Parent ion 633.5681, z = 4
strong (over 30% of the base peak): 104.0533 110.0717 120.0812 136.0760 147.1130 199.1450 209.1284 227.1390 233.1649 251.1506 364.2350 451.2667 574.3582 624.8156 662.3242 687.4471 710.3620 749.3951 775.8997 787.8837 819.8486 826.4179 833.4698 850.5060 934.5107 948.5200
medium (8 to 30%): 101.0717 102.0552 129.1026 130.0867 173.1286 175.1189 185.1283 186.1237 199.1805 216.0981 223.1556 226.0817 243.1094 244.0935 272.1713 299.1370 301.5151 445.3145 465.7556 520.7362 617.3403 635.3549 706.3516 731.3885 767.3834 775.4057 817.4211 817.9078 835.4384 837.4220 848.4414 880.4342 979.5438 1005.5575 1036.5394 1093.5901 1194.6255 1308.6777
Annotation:
136.0760: immonium Y
749.3951: b7
251.1506: b2
104.0533: immonium M
110.0717: immonium H
687.4471: y5
364.2350: b3
451.2667: b4
833.4698: y6-NH3
826.4179: y13^2+
574.3582: y4
850.5060: y6
147.1130: y1
775.8997: y12^2+
710.3620: y11-NH3^2+
767.3834: y12-NH3^2+
129.1026: y1-H2O
445.3145: y3
243.1094: internal-NQ
101.0717: immonium Q
1308.6777: y10
731.3885: b7-H2O
880.4342: b8
1093.5901: y8
226.0817: internal-NE-H2O
1194.6255: y9
244.0935: internal-NE
817.9078: y13-NH3^2+
130.0867: y1-NH3
223.1556: a2
817.4211: y13-H2O^2+
299.1370: internal-PSN
979.5438: y7
216.0981: internal-TN
617.3403: b6-H2O
635.3549: b6
102.0552: immonium E
Leading candidate: LHISPSNMTNQNTNEYLEK[Carbamidomethyl]IK [0.70]

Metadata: Experimental condition: organism: Gallus gallus; fraction: high-pH fraction 7. The peptides result from digestion with trypsin. Fragmentation by HCD; spectra measured on Q Exactive.